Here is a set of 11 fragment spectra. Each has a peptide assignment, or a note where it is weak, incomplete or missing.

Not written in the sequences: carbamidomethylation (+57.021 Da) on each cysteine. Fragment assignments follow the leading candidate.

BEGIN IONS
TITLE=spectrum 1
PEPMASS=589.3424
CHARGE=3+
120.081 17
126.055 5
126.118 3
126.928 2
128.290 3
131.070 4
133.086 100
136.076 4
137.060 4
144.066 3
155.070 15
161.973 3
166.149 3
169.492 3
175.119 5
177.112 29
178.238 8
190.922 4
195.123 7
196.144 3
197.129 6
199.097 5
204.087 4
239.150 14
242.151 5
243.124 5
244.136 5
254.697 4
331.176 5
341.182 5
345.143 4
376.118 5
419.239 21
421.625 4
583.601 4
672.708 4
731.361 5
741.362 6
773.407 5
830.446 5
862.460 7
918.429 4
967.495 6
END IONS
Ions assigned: nothing assigned
ID: unidentified

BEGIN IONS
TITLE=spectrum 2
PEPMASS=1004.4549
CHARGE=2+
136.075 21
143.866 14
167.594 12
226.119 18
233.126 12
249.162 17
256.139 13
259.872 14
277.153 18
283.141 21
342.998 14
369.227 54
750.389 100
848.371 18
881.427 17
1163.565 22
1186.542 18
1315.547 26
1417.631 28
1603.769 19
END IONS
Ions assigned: nothing assigned
ID: unassigned

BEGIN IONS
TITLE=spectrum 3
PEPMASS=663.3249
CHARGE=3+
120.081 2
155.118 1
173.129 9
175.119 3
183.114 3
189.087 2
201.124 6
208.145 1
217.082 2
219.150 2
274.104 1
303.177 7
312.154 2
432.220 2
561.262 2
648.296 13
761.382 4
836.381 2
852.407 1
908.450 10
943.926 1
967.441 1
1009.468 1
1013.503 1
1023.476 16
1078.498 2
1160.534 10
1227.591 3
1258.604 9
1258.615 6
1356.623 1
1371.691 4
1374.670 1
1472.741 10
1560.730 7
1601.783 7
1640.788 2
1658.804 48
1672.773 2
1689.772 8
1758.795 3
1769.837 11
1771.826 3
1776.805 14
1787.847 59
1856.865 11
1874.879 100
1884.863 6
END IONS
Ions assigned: nothing assigned
ID: unassigned

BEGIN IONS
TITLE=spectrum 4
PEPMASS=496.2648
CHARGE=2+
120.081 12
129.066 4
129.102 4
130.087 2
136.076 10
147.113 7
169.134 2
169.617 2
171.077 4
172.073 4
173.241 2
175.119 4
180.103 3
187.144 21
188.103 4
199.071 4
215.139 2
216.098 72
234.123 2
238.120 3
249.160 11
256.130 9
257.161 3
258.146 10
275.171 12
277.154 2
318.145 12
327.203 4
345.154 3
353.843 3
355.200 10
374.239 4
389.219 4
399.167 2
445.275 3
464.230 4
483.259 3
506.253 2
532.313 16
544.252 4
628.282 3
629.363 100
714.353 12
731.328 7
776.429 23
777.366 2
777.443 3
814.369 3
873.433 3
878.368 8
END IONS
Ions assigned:
147.113	y_1
275.171	y_2
374.239	y_3
445.275	y_4
532.313	y_5
629.363	y_6
776.429	y_7
216.098	b_2
129.102	y_1-H2O
130.087	y_1-NH3
257.161	y_2-H2O
258.146	y_2-NH3
199.071	b_2-NH3
345.154	b_3-H2O
188.103	a_2
238.120	int PSA-H2O
256.130	int PSA
355.200	int PSAV
483.259	int PSAVQ
120.081	imm. F
ID: TNFPSAVQK, probability 0.99

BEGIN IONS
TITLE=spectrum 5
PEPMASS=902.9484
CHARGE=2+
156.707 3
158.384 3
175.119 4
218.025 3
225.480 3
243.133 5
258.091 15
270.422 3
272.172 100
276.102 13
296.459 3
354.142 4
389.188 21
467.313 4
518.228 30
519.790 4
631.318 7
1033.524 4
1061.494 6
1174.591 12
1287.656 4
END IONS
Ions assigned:
175.119	y_1
272.172	y_2
276.102	b_2
389.188	b_3
1033.524	y_10-NH3
258.091	b_2-H2O
ID: M(ox)QIDGPPGTSEPLPPPR, probability 0.35

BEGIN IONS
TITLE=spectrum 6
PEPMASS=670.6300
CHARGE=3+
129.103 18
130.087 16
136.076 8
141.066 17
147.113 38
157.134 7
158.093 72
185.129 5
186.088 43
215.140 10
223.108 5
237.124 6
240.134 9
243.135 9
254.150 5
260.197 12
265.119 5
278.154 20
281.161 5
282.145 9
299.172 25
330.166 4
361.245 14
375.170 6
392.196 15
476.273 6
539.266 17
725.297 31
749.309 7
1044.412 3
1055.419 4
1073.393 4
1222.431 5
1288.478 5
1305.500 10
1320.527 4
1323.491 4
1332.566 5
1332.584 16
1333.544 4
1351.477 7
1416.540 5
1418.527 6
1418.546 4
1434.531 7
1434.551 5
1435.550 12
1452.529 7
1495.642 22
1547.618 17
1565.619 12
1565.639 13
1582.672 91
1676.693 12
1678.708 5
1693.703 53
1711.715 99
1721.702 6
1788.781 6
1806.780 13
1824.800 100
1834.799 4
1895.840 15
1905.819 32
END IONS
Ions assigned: nothing assigned
ID: unassigned

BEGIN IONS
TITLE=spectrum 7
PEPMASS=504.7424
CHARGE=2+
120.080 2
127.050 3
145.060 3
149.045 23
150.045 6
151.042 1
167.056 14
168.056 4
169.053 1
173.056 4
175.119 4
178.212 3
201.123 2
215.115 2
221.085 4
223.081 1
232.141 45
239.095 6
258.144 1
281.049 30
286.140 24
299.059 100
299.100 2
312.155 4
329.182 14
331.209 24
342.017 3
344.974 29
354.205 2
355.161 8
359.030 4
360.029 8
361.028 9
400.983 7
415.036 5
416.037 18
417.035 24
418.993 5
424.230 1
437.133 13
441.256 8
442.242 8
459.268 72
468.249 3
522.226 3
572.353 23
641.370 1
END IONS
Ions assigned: nothing assigned
ID: unidentified

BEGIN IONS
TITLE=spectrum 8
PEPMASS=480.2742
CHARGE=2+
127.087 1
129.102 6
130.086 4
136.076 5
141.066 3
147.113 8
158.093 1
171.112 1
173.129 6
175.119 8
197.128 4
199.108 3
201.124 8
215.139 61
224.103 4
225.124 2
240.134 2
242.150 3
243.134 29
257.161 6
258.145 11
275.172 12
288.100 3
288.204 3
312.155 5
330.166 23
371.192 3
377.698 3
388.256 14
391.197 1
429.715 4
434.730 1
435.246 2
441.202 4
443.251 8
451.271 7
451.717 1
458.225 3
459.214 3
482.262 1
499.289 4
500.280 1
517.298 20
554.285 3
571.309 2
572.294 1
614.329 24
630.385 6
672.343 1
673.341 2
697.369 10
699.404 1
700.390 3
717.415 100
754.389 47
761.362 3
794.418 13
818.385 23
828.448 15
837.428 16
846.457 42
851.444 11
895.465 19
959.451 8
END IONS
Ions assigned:
147.113	y_1
275.172	y_2
388.256	y_3
517.298	y_4
630.385	y_5
717.415	y_6
846.457	y_7
243.134	b_2
330.166	b_3
443.251	b_4
572.294	b_5
129.102	y_1-H2O
130.086	y_1-NH3
257.161	y_2-H2O
258.145	y_2-NH3
499.289	y_4-H2O
699.404	y_6-H2O
700.390	y_6-NH3
828.448	y_7-H2O
225.124	b_2-H2O
312.155	b_3-H2O
554.285	b_5-H2O
215.139	a_2
173.129	int SI-CO
201.124	int SI
242.150	int LQ
371.192	int ELQ
ID: LESIELQK, probability 0.99

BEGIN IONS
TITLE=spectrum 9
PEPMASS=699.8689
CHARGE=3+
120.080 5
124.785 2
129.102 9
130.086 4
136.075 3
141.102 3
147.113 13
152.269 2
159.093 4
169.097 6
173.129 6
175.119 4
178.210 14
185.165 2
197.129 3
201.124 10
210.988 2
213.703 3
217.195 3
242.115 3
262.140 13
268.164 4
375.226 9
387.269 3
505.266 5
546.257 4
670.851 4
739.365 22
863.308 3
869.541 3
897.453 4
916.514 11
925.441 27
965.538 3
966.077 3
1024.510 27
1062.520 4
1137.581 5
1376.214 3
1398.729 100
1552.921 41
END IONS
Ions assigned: nothing assigned
ID: unknown

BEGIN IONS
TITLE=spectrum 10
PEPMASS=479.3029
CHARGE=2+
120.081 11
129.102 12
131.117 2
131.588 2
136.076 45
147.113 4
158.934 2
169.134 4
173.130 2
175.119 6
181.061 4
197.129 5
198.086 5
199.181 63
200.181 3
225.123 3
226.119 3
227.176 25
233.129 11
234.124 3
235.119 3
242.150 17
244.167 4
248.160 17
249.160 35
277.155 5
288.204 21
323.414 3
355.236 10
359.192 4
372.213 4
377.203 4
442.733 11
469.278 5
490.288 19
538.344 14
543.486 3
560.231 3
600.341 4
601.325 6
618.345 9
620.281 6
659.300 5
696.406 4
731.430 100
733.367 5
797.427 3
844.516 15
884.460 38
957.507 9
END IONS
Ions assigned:
147.113	y_1
248.160	y_2
377.203	y_3
490.288	y_4
618.345	y_5
731.430	y_6
844.516	y_7
227.176	b_2
129.102	y_1-H2O
359.192	y_3-H2O
600.341	y_5-H2O
601.325	y_5-NH3
199.181	a_2
242.150	int LQ
355.236	int ILQ
ID: IILQLETK, probability 0.99

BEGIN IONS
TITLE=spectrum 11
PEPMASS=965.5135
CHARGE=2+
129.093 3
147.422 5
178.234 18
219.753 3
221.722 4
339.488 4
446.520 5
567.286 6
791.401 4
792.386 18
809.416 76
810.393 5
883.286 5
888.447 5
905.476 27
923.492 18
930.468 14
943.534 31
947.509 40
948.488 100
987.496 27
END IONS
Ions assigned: nothing assigned
ID: no confident match

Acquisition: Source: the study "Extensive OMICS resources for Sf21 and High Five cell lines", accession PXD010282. Species listed for the study: Spodoptera frugiperda and Trichoplusia ni. The protein sample was treated with trypsin for digestion. The software merged each recognised isotope cluster into one peak at charge 1.